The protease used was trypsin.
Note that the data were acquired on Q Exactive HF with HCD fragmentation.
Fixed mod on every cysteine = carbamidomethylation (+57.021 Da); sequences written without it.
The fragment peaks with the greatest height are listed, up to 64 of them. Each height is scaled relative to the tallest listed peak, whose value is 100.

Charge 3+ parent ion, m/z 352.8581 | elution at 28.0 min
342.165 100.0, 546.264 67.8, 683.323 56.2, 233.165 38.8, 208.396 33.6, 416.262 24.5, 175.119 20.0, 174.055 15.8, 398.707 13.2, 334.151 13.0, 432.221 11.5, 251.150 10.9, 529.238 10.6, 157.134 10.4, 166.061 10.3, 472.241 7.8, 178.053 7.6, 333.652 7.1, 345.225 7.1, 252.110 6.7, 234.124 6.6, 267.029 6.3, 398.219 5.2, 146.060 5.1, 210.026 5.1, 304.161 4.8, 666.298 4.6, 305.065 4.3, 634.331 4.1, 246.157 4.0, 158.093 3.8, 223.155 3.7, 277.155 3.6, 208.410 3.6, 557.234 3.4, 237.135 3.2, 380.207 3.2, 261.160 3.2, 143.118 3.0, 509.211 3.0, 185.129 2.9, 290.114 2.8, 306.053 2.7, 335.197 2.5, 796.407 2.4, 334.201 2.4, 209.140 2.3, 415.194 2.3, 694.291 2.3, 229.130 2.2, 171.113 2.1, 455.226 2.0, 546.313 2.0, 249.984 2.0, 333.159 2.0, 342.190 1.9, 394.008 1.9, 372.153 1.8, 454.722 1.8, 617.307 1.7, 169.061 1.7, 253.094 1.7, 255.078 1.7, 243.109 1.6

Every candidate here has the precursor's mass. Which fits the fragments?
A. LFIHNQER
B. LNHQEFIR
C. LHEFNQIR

Answer: A
The counts of b and y ions that match are 10 for A, 2 for B and 4 for C.

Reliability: almost certain
Assigned peaks:
m/z 175.12: y1
m/z 304.16: y2
m/z 432.22: y3
m/z 546.26: y4
m/z 683.32: y5
m/z 342.17: y5²⁺
m/z 796.41: y6
m/z 398.71: y6²⁺
m/z 472.24: y7²⁺
m/z 261.16: b2
m/z 158.09: y1-NH3
m/z 415.19: y3-NH3
m/z 529.24: y4-NH3
m/z 666.30: y5-NH3
m/z 333.16: y5-H2O²⁺
m/z 333.65: y5-NH3²⁺
m/z 233.17: a2
m/z 223.16: internal IH-CO
m/z 243.11: internal NQ
m/z 251.15: internal IH
m/z 252.11: internal HN
m/z 372.15: internal NQE
m/z 398.22: internal FIH
m/z 509.21: internal HNQE